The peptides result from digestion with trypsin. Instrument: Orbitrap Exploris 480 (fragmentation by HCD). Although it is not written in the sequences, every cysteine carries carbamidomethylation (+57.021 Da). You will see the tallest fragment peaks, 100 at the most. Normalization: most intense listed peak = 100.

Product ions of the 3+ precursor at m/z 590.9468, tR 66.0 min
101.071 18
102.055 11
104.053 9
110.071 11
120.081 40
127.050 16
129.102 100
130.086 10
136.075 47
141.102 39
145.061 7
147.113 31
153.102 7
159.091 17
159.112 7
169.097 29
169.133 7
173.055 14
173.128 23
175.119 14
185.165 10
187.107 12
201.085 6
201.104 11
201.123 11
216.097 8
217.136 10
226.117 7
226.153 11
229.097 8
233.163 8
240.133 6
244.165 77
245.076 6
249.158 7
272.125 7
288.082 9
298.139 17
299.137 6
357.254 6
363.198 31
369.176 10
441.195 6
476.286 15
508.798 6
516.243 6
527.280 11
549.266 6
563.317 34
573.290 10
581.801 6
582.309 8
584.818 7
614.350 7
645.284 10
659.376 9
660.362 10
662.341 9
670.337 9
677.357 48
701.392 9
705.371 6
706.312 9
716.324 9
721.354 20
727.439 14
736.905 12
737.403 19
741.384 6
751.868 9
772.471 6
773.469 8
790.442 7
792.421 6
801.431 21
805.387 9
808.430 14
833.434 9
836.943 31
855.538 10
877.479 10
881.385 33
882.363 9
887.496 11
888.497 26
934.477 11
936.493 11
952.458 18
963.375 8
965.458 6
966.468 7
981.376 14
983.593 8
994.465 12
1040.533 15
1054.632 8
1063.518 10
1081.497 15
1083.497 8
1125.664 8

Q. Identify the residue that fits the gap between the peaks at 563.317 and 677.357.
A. Gap of 114.040 observed, consistent with residue mass 114.043 for asparagine (N).

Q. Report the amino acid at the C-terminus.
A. Arginine, symbol R.

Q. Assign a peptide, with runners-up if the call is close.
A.
#1 GDDEWKYSINSLSTR (99%)

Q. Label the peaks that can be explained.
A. y6 at 677.357; immonium Y at 136.075; y5 at 563.317; y3 at 363.198; immonium W at 159.091; y9 at 1040.533; y4 at 476.286; b2 at 173.055; y1 at 175.119; immonium E at 102.055; y8 at 877.479; b3 at 288.082; b8-H2O at 963.375; a2 at 145.061; y7 at 790.442; y10²⁺ at 584.818

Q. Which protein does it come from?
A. TonB-dependent receptor (DW712_14290, A0A414L834, Bacteroides intestinalis), residues 440 to 454 (shared; other genes: 2).